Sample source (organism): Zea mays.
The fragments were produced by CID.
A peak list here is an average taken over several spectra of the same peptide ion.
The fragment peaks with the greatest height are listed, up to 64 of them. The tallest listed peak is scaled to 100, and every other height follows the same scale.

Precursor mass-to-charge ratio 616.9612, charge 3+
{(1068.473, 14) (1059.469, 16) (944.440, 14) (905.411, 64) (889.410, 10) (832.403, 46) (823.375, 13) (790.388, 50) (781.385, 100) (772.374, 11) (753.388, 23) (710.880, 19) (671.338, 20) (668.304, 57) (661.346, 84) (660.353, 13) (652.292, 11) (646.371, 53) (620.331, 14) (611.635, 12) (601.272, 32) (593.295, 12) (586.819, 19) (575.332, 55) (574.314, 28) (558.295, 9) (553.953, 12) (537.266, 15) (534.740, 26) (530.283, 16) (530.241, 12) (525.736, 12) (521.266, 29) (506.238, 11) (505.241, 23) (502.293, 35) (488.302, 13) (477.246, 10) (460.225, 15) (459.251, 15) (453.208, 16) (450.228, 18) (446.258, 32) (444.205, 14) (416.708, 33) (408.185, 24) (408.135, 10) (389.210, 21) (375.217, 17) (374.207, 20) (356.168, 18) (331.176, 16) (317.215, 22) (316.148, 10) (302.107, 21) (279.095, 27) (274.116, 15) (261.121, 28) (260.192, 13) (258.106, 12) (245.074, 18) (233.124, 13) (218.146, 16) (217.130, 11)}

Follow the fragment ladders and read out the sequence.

From precursor m/z 616.9612 and charge 3+, the neutral mass comes to 1847.862 Da.

y ladder from the C-terminus, baseline water + proton = 19.018:
y2 218.146: +199.128 = a gap that could be A + K
y3 317.215: +99.069 = V
y4 446.258: +129.043 = E
y5 574.314: +128.056 = Q
y6 661.346: +87.032 = S
y7 790.388: +129.042 = E
y8 905.411: +115.023 = D
y9 1068.473: +163.062 = Y
Subtract the last y ion from the whole peptide (MH+): 780.40 = a gap of unknown composition

b series, N-terminal end first, starting from the mass of a proton (1.007):
b2 261.121: +260.114 = a gap that could be L/I + M(+15.99), or P + Y
b3 408.185: +147.064 = F
b4 505.241: +97.056 = P
b5 668.304: +163.063 = Y
b6 781.385: +113.081 = L/I
b7 944.440: +163.055 = Y
b8 1059.469: +115.029 = D

Combined: [260.114]FPYLYDESQEV[199.128]. These steps give only the mass of each gap. Mass does not tell L from I, so L stands for either.

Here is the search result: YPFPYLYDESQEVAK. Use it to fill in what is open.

- YP: calculated 260.116, observed 260.114
- AK: calculated 199.132, observed 199.128
Whole peptide: calculated 1847.862 Da, measured 1847.862.

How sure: confident, 99%
Peak assignments:
781.385  b6
661.346  y6
905.411  y8
668.304  b5
790.388  y7
446.258  y4
521.266  internal FPYL
574.314  y5
261.121  b2
279.095  internal YD
534.740  y9^2
408.185  b3
753.388  a6
505.241  b4
317.215  y3
374.207  internal PYL
245.074  internal DE
331.176  y6^2
1059.469  b8
453.208  y8^2
218.146  y2
537.266  internal PYLY
1068.473  y9
944.440  b7
444.205  y8-H2O^2
233.124  a2
525.736  y9-H2O^2
258.106  internal QE
772.374  y7-H2O
652.292  internal PYLYD
506.238  b4 isotope
408.135  internal YDE
477.246  a4